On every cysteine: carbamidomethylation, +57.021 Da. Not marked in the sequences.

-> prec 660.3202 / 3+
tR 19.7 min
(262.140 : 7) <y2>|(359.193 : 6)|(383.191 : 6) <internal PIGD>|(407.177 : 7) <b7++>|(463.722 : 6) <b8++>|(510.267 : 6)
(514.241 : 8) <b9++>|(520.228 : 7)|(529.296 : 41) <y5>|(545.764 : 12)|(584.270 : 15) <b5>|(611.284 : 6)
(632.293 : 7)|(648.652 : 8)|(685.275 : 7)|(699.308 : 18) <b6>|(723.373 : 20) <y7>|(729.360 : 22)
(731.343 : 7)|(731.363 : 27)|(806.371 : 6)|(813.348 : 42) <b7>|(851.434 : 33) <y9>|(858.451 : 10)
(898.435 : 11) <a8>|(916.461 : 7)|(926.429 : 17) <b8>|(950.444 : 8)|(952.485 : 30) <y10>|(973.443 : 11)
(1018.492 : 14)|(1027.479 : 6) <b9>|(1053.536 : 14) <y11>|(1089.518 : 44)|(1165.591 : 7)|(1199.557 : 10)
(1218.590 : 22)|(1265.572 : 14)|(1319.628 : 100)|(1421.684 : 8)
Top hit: SDQRPDNLTTGAGHPIGDK - secure, 99%
Molecular formula: C81H131N27O31
Calculated mass: 1977.9504 Da
Precursor mass error: -5.9 ppm
Intensity explained: 43%
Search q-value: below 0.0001

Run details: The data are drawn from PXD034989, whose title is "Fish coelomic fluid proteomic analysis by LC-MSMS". Peptides were produced with trypsin as the protease. Data were collected on timsTOF Pro.